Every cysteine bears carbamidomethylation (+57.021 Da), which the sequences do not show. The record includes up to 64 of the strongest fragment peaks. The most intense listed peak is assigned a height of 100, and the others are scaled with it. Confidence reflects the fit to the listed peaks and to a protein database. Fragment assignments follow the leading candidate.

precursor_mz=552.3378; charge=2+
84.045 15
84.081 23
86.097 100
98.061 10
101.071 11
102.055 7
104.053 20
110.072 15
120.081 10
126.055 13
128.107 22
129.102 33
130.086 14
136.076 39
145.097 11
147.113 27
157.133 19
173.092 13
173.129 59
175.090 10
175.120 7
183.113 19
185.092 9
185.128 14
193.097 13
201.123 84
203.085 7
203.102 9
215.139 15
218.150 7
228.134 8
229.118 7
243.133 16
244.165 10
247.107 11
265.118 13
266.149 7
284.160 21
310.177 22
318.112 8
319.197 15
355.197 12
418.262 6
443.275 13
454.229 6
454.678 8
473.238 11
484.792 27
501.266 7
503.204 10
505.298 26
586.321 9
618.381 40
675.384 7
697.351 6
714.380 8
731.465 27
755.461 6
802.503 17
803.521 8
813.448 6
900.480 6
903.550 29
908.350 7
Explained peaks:
84.081 → K-NH3 immonium
86.097 → L/I immonium
129.102 → y1-H2O
130.086 → y1-NH3
145.097 → internal TA-CO
147.113 → y1
157.133 → internal AI-CO
173.092 → internal TA
173.129 → a2
183.113 → b2-H2O
185.092 → internal TT-H2O
185.128 → internal AI
201.123 → b2
203.102 → internal TT
218.150 → y2
284.160 → b3-H2O
319.197 → y3
355.197 → b4-H2O
418.262 → y4
443.275 → y9-H2O^2
505.298 → y5
618.381 → y6
731.465 → y7
802.503 → y8
903.550 → y9
Possible peptides:
#1 VTTAILSVTAK | 99%
Theoretical neutral mass: 1102.6598 Da
Intensity explained: 59%
Order taken from the database: V1-T2

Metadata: organism=Nematostella vectensis. The enzyme used for digestion was trypsin. The instrument in this experiment was Q Exactive; ions were fragmented by HCD.